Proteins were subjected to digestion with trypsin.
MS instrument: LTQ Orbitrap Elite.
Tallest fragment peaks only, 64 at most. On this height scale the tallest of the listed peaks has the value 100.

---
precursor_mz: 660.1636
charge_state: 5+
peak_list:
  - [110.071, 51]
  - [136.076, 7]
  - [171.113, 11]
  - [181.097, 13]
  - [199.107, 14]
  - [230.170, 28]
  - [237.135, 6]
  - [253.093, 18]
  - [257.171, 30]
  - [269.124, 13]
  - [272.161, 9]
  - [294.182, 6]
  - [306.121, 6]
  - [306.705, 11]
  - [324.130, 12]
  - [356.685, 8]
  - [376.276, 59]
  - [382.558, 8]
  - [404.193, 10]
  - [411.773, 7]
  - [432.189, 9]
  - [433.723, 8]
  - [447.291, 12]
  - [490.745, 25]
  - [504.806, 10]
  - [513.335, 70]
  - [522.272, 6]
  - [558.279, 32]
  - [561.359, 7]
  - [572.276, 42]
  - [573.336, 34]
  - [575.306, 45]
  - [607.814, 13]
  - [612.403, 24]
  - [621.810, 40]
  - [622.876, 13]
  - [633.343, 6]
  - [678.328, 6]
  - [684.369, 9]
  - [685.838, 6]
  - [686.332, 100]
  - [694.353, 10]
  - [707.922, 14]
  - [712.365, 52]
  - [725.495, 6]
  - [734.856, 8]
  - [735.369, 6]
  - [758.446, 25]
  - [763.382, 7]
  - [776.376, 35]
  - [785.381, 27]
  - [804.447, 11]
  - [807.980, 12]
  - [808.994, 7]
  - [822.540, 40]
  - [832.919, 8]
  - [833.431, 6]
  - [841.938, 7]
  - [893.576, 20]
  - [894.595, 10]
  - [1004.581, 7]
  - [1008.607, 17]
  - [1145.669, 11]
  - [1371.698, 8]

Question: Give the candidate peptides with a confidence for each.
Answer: [+229.1629]-VMDHPGNYVEPTIVTGLVHDAPIVHK[+229.1629]
Confidence: confident, 99%

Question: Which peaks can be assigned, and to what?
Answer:
imm. H: 110.07
imm. Y: 136.08
int. GL: 171.11
int. PT-H2O: 181.10
int. PT: 199.11
cleaved tag: 230.17
int. VH: 237.14
int. DH: 253.09
y2++: 257.17
int. PGN: 269.12
int. TGL: 272.16
y3++: 306.71
int. HDA: 324.13
b4++: 356.69
y1: 376.28
y8+++: 382.56
y5++: 411.77
int. PGNY: 432.19
b6++: 433.72
y6++: 447.29
b7++: 490.75
y7++: 504.81
y2: 513.34
b8++: 572.28
y8++: 573.34
b3: 575.31
y3: 612.40
b9++: 621.81
y9++: 622.88
a4: 684.37
b10++: 686.33
b4-H2O: 694.35
y11++: 707.92
b4: 712.37
b11++: 734.86
y12++: 758.45
b12-H2O++: 776.38
b12++: 785.38
y13++: 807.98
y5: 822.54
b13-H2O++: 832.92
y6: 893.58
y7: 1008.61
y8: 1145.67

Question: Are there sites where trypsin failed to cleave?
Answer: Zero missed sites.